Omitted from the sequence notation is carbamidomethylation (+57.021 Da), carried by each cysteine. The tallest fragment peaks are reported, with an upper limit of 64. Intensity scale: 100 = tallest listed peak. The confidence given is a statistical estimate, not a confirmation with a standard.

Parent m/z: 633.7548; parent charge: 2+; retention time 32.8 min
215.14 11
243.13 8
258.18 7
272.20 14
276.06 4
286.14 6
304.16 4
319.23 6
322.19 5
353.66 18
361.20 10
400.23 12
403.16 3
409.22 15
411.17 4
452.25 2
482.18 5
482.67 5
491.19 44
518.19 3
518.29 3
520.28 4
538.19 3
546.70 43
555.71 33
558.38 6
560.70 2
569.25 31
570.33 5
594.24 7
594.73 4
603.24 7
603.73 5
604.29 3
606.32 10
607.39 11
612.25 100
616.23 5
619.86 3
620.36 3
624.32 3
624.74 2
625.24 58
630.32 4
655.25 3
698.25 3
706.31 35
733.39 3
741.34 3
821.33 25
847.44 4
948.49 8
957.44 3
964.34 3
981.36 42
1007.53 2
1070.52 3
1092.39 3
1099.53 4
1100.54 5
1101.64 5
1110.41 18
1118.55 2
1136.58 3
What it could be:
#1 [+43.0058]-LECDHCSFR (0.99)
Modifications: carbamylation on the N-terminus; Molecular formula: C50H75N17O18S2; Theoretical neutral mass: 1265.4917 Da; Intensity explained: 56%; Cleavages seen: 8 of 8; Protein match: Chromosome alignment-maintaining phosphoprotein 1 (CHAMP1, Q96JM3); Protein positions: 14-22
Assignments: [(625.24, "precursor-NH3(2+)"), (491.19, "y7(2+)"), (546.70, "b8(2+)"), (981.36, "y7"), (706.31, "y5"), (555.71, "y8(2+)"), (569.25, "y4"), (821.33, "y6"), (1110.41, "y8"), (353.66, "y5(2+)"), (409.22, "y3"), (286.14, "b2"), (482.67, "y7-NH3(2+)"), (322.19, "y2"), (482.18, "y7-H2O(2+)"), (411.17, "y6(2+)"), (276.06, "int. CD"), (698.25, "b5"), (964.34, "y7-NH3"), (1092.39, "b8"), (624.74, "precursor-H2O(2+)")]

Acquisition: The biological source of the sample is Homo sapiens. Recorded for this sample: strain: BT-474; material: cultured breast cancer cells; extract: full proteome, hydrophilic strong anion exchange fractionation; fraction: 12. Digestion of the proteins employed trypsin. Fragmented using HCD.